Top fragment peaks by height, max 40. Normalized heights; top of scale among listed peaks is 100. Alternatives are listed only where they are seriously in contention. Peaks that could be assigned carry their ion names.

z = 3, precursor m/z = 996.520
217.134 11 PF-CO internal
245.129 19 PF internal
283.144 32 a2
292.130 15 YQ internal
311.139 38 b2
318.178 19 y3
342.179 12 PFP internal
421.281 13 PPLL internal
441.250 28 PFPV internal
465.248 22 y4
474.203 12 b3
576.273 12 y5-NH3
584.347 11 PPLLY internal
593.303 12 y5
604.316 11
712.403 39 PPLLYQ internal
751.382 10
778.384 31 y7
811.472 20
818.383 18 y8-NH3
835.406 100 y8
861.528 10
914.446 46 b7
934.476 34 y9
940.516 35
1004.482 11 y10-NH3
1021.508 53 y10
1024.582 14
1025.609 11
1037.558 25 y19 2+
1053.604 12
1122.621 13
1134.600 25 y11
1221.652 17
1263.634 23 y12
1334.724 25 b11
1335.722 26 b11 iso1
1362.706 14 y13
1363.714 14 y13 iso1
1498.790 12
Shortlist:
#1 YFYPFPVPPLLYQVELSVGGQQFNGK, 99%
Calculated monoisotopic mass: 2986.5269 Da
Intensity explained: 82%
Bond coverage: 14 of 25
Protein: Double-stranded RNA-binding protein Staufen homolog 1 (STAU1, O95793)
Protein positions: 116-141
Measured neutral mass: 2986.538 Da

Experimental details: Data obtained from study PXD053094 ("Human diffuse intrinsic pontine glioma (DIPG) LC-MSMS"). The biological source of the sample is Homo sapiens. Protein cleavage by trypsin. Instrument used: Q Exactive HF. Fragmentation used: HCD.